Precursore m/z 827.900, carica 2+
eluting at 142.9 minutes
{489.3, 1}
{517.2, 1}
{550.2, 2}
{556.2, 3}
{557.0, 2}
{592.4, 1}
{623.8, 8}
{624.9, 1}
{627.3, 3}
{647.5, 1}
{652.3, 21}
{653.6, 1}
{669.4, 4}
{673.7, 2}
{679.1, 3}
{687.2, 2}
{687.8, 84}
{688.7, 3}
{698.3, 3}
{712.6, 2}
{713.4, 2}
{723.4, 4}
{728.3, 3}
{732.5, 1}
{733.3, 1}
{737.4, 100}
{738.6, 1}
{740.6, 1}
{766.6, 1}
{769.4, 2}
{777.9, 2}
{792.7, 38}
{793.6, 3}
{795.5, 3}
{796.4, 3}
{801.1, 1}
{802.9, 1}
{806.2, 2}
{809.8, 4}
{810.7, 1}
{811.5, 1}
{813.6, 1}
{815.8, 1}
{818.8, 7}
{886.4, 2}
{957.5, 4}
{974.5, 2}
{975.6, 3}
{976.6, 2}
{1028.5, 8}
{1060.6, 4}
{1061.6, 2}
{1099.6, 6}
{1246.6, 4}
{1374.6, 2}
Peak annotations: 556.2 -> y5, 627.3 -> y6, 698.3 -> y7, 769.4 -> y8, 886.4 -> b6, 957.5 -> b7, 1028.5 -> b8, 1099.6 -> b9, 1246.6 -> b10, 1374.6 -> b12
Ranked matches:
#1 (tmt)-NINADEAAAM(ox)GAVY: 0.90
Mods: a TMT 6/10/11-plex tag on the N-terminus and oxidation on M10 | Calculated mass: 1653.7871 Da | Bonds covered: 6 of 13 | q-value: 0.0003 | Species: Rattus norvegicus | Observed mass: 1653.785 Da | Termini: one end was not made by the enzyme | Stretches of unproven order: N1-E6, G11-A12, V13-Y14

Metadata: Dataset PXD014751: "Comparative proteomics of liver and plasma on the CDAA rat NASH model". Taxonomy: Rattus norvegicus. The sample: strain: Han Wistar (RjHan:WI); time: 12 weeks on diet; diet: CDAA and CSAA animals mixed in one TMT plex. The peptides result from digestion with trypsin. The peptide ions were fragmented by CID; the mass spectrometer was Orbitrap Fusion Lumos. Expect fragment mass errors of up to 0.5 m/z.